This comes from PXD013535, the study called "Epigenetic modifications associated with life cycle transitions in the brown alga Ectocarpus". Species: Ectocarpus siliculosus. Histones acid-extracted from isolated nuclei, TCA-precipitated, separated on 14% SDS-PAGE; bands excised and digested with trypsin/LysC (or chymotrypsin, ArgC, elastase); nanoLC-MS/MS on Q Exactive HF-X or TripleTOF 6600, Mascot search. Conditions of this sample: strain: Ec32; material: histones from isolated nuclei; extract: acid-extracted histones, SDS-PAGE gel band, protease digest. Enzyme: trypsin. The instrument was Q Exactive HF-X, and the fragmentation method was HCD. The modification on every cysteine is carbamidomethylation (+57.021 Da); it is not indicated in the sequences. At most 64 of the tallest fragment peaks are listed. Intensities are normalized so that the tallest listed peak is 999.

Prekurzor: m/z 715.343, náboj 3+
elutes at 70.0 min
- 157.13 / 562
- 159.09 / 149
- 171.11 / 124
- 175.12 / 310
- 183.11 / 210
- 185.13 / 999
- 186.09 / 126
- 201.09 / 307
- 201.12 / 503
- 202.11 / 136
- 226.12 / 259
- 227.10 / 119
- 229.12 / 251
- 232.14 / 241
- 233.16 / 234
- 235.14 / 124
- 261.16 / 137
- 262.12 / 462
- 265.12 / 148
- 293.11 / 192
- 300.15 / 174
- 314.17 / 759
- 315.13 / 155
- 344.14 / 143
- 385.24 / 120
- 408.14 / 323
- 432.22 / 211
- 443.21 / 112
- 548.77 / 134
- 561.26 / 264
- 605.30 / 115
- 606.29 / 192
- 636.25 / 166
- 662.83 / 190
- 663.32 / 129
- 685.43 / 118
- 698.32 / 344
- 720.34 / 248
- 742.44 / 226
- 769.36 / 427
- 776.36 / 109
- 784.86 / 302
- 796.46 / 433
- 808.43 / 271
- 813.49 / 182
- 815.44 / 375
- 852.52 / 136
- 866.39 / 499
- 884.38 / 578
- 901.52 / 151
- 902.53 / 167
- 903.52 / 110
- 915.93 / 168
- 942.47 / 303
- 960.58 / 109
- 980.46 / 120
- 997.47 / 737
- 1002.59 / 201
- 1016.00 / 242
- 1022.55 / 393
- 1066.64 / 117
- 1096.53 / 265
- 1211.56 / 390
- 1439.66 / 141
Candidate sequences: {"LAEVYEDLDVLDAHEAEGR": "99%"}
Mods: none
Chemical formula: C92H142N24O35
Theoretical neutral mass: 2143.0069 Da
Explained intensity: 59%
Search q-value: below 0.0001
From protein: ABC transporter domain-containing protein (Esi_0042_0065, D7G0X5)
Location: 192-210
Neutral mass: 2143.007 Da
Order not fixed by the main ion series: L1-A2, A16-E17
Fragment matches:
* 157.13 = a2
* 175.12 = y1
* 185.13 = b2
* 201.09 = int. AE
* 201.12 = int. EV-CO
* 229.12 = int. EV
* 232.14 = y2
* 265.12 = int. YE-CO
* 293.11 = int. YE
* 300.15 = int. AEV
* 314.17 = b3
* 344.14 = int. DLD
* 408.14 = int. YED
* 432.22 = y4
* 548.77 = y10(2+)
* 561.26 = y5
* 606.29 = y11(2+)
* 662.83 = y12(2+)
* 698.32 = y6
* 720.34 = y13(2+)
* 769.36 = y7
* 784.86 = y14(2+)
* 866.39 = y15(2+)
* 884.38 = y8
* 915.93 = y16(2+)
* 997.47 = y9
* 1096.53 = y10
* 1211.56 = y11